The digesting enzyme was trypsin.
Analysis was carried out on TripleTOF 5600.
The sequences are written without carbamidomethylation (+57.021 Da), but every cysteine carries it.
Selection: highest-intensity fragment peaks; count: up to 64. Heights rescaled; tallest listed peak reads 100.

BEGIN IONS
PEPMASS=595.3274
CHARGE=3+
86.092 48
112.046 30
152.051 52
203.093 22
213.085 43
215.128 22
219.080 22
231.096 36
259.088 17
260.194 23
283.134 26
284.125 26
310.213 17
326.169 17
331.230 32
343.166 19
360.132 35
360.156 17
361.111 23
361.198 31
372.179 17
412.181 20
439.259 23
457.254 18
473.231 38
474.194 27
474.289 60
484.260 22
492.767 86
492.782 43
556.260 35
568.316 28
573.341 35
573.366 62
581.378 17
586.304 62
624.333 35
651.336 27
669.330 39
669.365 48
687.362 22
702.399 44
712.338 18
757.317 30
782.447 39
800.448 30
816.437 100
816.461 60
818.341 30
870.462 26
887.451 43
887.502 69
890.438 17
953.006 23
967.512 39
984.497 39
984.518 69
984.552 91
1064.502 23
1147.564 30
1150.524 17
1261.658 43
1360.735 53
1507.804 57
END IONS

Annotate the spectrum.
361.198 y2 | 474.289 y3 | 573.341 y4 | 702.399 y5 | 816.437 y6 | 984.518 y8 | 492.767 y8++ | 231.096 b2 | 473.231 b4 | 586.304 b5 | 687.362 b6 | 800.448 b7 | 457.254 y3-NH3 | 870.462 y7-NH3 | 967.512 y8-NH3 | 484.260 y8-NH3++ | 213.085 b2-H2O | 372.179 internal EEL | 412.181 internal PANE | 624.333 internal PANEVL

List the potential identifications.
- TEELLTLPANEVLWR, high

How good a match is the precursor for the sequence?
Calc. m/z 595.3245, error +4.9 ppm.

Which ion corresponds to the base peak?
m/z 816.437 is due to y6, that is, the last 6 residues (NEVLWR), charge 1+.